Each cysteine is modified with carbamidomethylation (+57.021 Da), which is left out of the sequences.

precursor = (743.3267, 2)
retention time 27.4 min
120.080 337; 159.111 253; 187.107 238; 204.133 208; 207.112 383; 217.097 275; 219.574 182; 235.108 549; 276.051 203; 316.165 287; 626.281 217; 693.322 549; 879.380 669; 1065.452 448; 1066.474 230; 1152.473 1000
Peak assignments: y12 (1152.473) | y9 (879.380) | b2 (235.108) | y7 (693.322) | y11 (1065.452) | a2 (207.112) | immonium F (120.080) | b3-H2O (316.165) | b2-H2O (217.097) | y2-NH3 (187.107) | y13²⁺ (626.281) | y2 (204.133)
Peptide: FSVSGEGEGD[Dehydrated]ATYGK - 0.20; else FSVSGEGEGDAT[Dehydrated]YGK - 0.15
Positional isomers that this scan does not fully resolve.
Precursor neutral mass: 1484.639 Da

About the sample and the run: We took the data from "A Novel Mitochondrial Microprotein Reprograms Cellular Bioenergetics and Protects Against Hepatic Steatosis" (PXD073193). This sample is of Homo sapiens origin. Experimental condition: extract: immunoprecipitate, in-gel tryptic digest. Protein digestion was performed with trypsin. The measurements used Orbitrap Exploris 480 as the mass spectrometer and HCD for fragmentation.